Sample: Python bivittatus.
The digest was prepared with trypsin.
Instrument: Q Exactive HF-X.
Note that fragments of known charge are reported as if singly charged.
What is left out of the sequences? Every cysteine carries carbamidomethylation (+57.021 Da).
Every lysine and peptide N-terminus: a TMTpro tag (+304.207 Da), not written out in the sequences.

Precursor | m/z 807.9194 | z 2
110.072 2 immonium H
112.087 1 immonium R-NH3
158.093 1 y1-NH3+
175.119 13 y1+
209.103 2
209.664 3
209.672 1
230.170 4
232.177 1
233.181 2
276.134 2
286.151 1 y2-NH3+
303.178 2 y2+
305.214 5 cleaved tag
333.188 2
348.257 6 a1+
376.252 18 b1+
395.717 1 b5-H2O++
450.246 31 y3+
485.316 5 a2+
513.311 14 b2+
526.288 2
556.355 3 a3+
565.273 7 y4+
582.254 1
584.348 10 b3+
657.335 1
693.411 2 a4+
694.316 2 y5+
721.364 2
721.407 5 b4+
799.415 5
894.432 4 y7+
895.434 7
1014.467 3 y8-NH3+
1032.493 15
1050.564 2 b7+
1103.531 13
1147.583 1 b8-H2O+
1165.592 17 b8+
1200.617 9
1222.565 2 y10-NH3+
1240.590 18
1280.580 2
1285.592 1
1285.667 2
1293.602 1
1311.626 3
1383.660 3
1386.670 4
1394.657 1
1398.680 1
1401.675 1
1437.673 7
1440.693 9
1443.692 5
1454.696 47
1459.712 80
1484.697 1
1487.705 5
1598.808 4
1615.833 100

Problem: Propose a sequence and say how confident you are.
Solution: AHAHSLEDFQR (99%)

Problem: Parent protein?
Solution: 3-hydroxyacyl-CoA dehydrogenase type-2 (HSD17B10, A0A9F2KV53), residues 106 to 116.